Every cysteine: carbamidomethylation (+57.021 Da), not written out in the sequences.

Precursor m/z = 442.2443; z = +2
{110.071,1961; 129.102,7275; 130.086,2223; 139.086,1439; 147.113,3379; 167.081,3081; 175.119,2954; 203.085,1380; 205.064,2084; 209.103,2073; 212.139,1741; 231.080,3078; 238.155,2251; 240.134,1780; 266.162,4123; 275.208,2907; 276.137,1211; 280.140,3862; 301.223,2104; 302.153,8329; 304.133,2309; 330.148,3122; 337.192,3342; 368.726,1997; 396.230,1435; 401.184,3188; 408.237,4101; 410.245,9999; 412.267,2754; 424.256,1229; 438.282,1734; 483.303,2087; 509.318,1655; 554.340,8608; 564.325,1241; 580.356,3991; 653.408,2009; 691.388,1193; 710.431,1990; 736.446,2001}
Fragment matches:
ion	m/z
y1	147.11
y2	275.21
y3	412.27
y4	483.30
y5	554.34
y6	653.41
y7	710.43
b2	231.08
b3	330.15
b4	401.18
y1-18	129.10
y1-17	130.09
a2	203.09
a3	302.15
int. AAH	280.14
int. AAHK	408.24
immonium H	110.07
Peptide: (+42.01)-MGVAAHKK
Probability: 0.99
Molecular formula: C38H66N12O10S
Precursor mass error: -0.6 ppm
Cleavages seen: 7 of 7
Protein match: Protein S100-A8 (S100A8, P05109)
Position in protein: 78-85
Residues whose order the peaks leave open: none

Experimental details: Organism: Homo sapiens. Proteolysis: trypsin. The experiment used HCD for fragmentation.